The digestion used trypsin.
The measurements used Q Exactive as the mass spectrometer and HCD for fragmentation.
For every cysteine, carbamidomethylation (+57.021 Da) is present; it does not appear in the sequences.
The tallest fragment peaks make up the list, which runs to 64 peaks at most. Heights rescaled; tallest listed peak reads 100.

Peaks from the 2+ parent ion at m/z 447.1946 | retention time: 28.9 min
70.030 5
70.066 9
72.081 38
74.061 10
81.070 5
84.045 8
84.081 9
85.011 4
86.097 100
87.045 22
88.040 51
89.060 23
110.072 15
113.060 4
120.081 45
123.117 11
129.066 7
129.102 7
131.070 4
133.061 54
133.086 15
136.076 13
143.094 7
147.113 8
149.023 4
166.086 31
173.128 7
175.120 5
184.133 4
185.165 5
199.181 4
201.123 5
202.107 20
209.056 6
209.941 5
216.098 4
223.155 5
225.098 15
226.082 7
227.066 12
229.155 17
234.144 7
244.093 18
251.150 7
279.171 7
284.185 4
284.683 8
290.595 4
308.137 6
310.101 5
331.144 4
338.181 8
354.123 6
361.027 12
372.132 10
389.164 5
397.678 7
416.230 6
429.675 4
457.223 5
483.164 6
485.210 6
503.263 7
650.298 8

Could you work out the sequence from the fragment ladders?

A precursor at m/z 447.1946 with charge 2+ means a neutral mass of 892.375 Da.

Beginning at water plus a proton (19.018), read the y ions from the C-terminus:
y1 166.086: +147.068 = F
y2 279.171: +113.085 = L/I
y3 416.230: +137.059 = H
y4 503.263: +87.033 = S
y5 650.298: +147.035 = M(+15.99)
The last y ion falls 243.08 short of MH+, which corresponds to tentatively D + Q, or E + N, or G + W, order unknown

That gives [243.08 Da]M(+15.99)SHLF; these steps do not settle the rest. Leu and Ile weigh the same, so both are written L.

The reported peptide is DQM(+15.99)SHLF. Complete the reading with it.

The gap of 243.08 is DQ, calculated 243.086.
Whole peptide: calculated 892.375 Da, measured 892.375.

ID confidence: 99%
Interpreted peaks: 84.045 [Imm-Q-NH3], 86.097 [Imm-L/I], 88.040 [a1], 110.072 [Imm-H], 120.081 [Imm-F], 166.086 [y1], 216.098 [a2], 226.082 [b2-H2O], 227.066 [b2-NH3], 244.093 [b2], 279.171 [y2], 338.181 [internal SHL], 354.123 [internal M(+15.99)SH-H2O], 372.132 [internal M(+15.99)SH], 416.230 [y3], 503.263 [y4], 650.298 [y5]